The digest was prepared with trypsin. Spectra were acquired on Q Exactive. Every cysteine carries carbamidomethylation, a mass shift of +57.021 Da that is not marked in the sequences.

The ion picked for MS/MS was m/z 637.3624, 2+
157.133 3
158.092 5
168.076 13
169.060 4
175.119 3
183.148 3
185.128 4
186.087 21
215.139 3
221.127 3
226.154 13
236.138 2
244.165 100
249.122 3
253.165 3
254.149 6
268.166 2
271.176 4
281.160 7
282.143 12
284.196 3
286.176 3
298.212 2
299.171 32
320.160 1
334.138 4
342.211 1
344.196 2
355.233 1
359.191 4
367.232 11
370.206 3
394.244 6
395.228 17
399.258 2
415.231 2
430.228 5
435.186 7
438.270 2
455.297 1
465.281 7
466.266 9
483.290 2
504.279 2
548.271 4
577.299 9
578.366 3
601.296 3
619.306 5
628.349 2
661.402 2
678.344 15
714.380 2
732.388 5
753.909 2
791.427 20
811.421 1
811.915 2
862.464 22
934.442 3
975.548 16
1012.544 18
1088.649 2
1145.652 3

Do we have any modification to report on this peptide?
No.

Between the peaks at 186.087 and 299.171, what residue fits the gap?
Observed 113.084, residue mass 113.084, matched to leucine or isoleucine (L/I).

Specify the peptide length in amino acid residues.
The peptide is 12 residues long.

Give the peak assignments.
{"244.17": "y2 +PK", "359.19": "y3 +D", "430.23": "y4 +A", "577.30": "y5 +F", "678.34": "y6 +T", "791.43": "y7 +L", "862.46": "y8 +A", "975.55": "y9 +L", "1145.65": "y11 +GI", "186.09": "b2 +QG", "299.17": "b3 +I", "483.29": "b5 +LA", "226.15": "y2-H2O", "168.08": "b2-H2O", "169.06": "b2-NH3", "281.16": "b3-H2O", "282.14": "b3-NH3", "394.24": "b4-H2O", "395.23": "b4-NH3", "465.28": "b5-H2O", "466.27": "b5-NH3", "578.37": "b6-H2O", "1012.54": "b10-H2O", "158.09": "a2", "271.18": "a3", "455.30": "a5", "628.35": "parent-H2O(2+)", "157.13": "int LA-CO", "185.13": "int LA", "215.14": "int LT", "221.13": "int TF-CO", "249.12": "int TF", "268.17": "int ALT-H2O", "284.20": "int GIL", "286.18": "int ALT", "298.21": "int ILA", "320.16": "int TFA", "334.14": "int FAD", "355.23": "int GILA", "399.26": "int LALT", "435.19": "int TFAD"}

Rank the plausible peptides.
1. QGILALTFADPK (99%)

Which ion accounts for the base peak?
The peak at m/z 244.165 is assigned to y2, which represents the last 2 residues (PK), charge 1+.

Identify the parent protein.
Aconitate hydratase A (acnA, D8PBJ3, Nitrospira defluvii), residues 674 to 685.

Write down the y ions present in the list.
y2, y3, y4, y5, y6, y7, y8, y9 and y11.

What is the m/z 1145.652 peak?
The ion y11 accounts for m/z 1145.652: the last 11 residues (GILALTFADPK), charge 1+.